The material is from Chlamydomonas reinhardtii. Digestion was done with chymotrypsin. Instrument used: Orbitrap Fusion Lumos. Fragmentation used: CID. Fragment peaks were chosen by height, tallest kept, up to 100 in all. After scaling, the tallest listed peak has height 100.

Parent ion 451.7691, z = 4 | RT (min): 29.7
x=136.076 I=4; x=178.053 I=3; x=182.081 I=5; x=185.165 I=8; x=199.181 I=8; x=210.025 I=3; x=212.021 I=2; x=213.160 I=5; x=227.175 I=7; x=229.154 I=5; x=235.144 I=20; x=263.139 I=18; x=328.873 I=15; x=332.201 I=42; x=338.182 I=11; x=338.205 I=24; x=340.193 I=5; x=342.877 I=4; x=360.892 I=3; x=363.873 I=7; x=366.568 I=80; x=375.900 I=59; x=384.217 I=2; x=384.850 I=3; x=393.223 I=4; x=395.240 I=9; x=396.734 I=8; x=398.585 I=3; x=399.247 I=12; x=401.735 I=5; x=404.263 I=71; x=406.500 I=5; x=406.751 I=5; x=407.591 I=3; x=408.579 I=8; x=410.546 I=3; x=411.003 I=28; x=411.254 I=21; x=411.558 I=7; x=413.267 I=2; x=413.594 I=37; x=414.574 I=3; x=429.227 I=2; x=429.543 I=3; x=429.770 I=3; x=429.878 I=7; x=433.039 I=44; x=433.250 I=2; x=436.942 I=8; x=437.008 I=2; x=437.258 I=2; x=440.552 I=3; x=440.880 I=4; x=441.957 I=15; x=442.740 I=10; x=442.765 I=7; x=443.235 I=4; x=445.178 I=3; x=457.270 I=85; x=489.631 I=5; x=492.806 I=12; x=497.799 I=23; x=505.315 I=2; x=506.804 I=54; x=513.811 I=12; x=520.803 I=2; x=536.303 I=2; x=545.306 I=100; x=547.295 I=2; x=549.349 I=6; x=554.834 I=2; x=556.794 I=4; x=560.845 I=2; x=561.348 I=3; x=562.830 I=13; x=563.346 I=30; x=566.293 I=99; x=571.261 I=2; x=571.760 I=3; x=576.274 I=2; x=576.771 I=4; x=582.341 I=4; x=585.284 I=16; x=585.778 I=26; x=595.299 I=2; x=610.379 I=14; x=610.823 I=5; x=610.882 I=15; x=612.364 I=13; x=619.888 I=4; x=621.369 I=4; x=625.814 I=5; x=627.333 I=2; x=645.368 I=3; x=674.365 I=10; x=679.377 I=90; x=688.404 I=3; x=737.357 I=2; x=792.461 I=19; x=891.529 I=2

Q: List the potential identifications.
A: RRINSGTKVILLDRY
Est. probability: 0.99

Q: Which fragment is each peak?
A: 182.081 [y1], 338.182 [y2], 566.293 [y4], 679.377 [y5], 340.193 [y5++], 792.461 [y6], 396.734 [y6++], 891.529 [y7], 560.845 [y9++], 393.223 [b7++], 457.270 [b8++], 506.804 [b9++], 338.205 [b9+++], 563.346 [b10++], 375.900 [b10+++], 619.888 [b11++], 413.594 [b11+++], 489.631 [b13+++], 437.258 [y7-H2O++], 384.217 [b7-H2O++], 497.799 [b9-H2O++], 554.834 [b10-NH3++], 610.882 [b11-H2O++], 185.165 [int VI-CO], 199.181 [int IL-CO], 213.160 [int VI], 227.175 [int IL], 136.076 [immonium Y], 561.348 [y9++ isotope]

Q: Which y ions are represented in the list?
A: y1, y2, y4, y5, y6, y7 and y9.